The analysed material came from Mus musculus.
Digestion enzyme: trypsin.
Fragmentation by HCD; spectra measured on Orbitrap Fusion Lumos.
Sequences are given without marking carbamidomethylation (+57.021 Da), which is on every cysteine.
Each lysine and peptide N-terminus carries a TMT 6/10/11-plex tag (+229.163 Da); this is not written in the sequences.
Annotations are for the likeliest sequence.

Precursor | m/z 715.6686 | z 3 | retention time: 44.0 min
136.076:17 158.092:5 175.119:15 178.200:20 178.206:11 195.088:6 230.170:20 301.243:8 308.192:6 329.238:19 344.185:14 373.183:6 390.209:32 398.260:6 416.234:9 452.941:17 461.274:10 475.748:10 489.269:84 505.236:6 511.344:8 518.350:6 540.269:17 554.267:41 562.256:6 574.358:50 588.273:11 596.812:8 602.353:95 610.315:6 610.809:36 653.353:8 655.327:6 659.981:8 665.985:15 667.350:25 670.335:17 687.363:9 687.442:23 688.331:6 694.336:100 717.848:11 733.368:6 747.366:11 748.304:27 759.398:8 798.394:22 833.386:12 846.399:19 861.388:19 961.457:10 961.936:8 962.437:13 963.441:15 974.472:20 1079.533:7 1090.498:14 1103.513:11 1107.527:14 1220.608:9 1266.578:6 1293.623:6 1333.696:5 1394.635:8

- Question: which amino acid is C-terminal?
  R = arginine.

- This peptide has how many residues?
  Its length is 15 residues.

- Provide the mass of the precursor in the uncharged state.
  2143.984 Da, i.e. (m/z − 1.00728) × 3.

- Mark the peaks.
    136.08 imm Y
  158.09 y(1)-NH3
  175.12 y(1)
  230.17 cleaved tag
  344.19 b(4)++
  373.18 y(3)-NH3
  390.21 y(3)
  416.23 b(2)
  505.24 y(4)
  554.27 b(7)++
  588.27 y(5)-CH4SO
  610.81 b(8)++
  667.35 b(9)++
  670.34 b(4)-NH3
  687.36 b(4)
  694.34 p-CH4SO+++
  747.37 b(10)++
  748.30 y(6)-CH4SO
  798.39 b(5)-NH3
  861.39 y(7)-CH4SO
  961.46 b(6)-NH3
  974.47 y(8)-CH4SO
  1079.53 a(7)
  1090.50 b(7)-NH3
  1103.51 y(9)-CH4SO
  1107.53 b(7)
  1220.61 b(8)
  1266.58 y(10)-CH4SO
  1333.70 b(9)
  1394.64 y(11)-CH4SO

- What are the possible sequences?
  ADRDQYELLCM(+15.99)DNTR (0.99)

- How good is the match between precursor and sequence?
  Calculated m/z: 715.6683; error: +0.5 ppm.

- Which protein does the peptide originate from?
  Inhibitor of carbonic anhydrase (Inhca, Q9DBD0), residues 237 to 251.

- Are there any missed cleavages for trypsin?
  Yes: after R3 (1 in all).

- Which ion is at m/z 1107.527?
  That's b(7) at m/z 1107.527, in other words the first 7 residues (ADRDQYE), charge 1+.